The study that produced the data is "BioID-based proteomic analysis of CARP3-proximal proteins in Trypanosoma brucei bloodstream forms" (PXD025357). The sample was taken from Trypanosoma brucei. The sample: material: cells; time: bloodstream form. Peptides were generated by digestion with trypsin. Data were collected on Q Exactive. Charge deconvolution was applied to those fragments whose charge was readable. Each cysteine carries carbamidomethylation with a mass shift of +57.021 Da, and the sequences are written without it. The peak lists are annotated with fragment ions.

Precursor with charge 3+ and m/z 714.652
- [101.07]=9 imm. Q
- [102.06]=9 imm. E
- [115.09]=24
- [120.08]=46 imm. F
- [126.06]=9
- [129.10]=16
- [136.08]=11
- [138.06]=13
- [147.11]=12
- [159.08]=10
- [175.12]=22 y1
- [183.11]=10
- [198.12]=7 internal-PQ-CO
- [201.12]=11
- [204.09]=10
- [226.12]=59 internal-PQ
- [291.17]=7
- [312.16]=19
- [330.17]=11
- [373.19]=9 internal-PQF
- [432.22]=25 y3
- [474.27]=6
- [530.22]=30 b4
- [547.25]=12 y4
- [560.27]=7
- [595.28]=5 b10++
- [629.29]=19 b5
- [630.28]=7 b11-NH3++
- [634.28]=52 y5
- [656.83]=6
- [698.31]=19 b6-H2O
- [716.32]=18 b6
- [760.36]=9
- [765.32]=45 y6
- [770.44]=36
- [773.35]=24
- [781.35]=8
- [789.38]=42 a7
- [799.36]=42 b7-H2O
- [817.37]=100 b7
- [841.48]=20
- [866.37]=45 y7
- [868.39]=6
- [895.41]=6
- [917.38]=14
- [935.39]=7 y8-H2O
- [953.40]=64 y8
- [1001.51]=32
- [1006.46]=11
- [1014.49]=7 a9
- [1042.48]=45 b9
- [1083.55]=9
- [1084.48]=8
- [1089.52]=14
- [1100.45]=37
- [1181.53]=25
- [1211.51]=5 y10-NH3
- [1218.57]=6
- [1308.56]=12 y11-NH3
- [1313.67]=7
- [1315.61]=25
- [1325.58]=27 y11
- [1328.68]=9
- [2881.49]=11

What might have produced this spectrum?
1) REEDVSTPQFSTMSDQER (99%)

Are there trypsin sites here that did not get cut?
Missed sites: 1, after R1.

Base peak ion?
What appears at m/z 817.37 is b7, namely the first 7 residues (REEDVST), charge 1+.

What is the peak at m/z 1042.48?
The ion b9 gives the peak at m/z 1042.48; it corresponds to the first 9 residues (REEDVSTPQ), charge 1+.

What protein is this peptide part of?
PIH1 N-terminal domain-containing protein (Tb10.389.0670, Q388W0), residues 507 to 524.